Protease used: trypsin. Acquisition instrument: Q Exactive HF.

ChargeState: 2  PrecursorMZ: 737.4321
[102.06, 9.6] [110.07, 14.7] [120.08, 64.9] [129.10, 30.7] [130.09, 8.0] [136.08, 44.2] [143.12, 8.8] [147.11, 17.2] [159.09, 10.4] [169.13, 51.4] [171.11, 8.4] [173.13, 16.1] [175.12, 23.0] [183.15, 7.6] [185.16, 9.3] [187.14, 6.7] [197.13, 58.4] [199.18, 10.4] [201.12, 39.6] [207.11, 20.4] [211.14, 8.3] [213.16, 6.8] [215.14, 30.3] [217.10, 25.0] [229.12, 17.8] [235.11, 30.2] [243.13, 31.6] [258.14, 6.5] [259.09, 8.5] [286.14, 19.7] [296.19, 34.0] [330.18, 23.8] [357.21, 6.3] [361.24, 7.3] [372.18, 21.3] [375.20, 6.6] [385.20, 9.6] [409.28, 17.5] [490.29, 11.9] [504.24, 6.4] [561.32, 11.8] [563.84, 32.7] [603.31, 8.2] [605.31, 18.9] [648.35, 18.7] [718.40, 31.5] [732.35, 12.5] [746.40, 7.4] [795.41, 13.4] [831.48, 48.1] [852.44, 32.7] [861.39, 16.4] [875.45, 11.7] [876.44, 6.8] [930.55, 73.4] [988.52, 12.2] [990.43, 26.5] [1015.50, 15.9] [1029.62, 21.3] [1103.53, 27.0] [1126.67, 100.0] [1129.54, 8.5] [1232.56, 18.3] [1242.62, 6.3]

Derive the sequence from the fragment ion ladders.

For precursor m/z 737.4321 and charge 2+: neutral mass 1472.850 Da.

From a start of water plus a proton (19.018), the y ions read from the C-terminal end:
y1 147.11: +128.09 = K
y3 361.24: +214.13 = maybe L/I + T; order not shown
y4 490.29: +129.05 = E
y5 605.31: +115.02 = D
y6 718.40: +113.09 = L/I
y7 831.48: +113.08 = L/I
y8 930.55: +99.07 = V
y9 1029.62: +99.07 = V
y10 1126.67: +97.05 = P
What remains between the final y ion and the whole peptide (MH+)? 347.19 = a gap (residues unknown)

The steps fix {347.19}PVVLLDE{214.13}K, where a mass stands for residues that they leave open. L = Leu or Ile.

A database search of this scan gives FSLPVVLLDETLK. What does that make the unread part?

- FSL: calculated 347.185, observed 347.19
- TL: calculated 214.132, observed 214.13
Total: 1472.849 Da calculated, 1472.850 Da from the precursor.

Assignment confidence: high
Interpreted peaks: 102.06 (imm(E)), 120.08 (imm(F)), 129.10 (y(1)-H2O), 130.09 (y(1)-NH3), 147.11 (y(1)), 207.11 (a(2)), 217.10 (b(2)-H2O), 235.11 (b(2)), 296.19 (internal PVV), 330.18 (b(3)-H2O), 361.24 (y(3)), 409.28 (internal LPVV), 490.29 (y(4)), 563.84 (y(10)++), 605.31 (y(5)), 718.40 (y(6)), 831.48 (y(7)), 930.55 (y(8)), 1029.62 (y(9)), 1126.67 (y(10))
Likely co-fragmented peptide: DIGVISAEDALNYGFSGVMVR (3+), giving 175.12 (y(1)), 229.12 (b(2)), 286.14 (b(3)), 385.20 (b(4)), 561.32 (y(5)), 648.35 (y(6)), 795.41 (y(7)), 852.44 (y(8)), 1015.50 (y(9)), 1129.54 (y(10)), 1242.62 (y(11))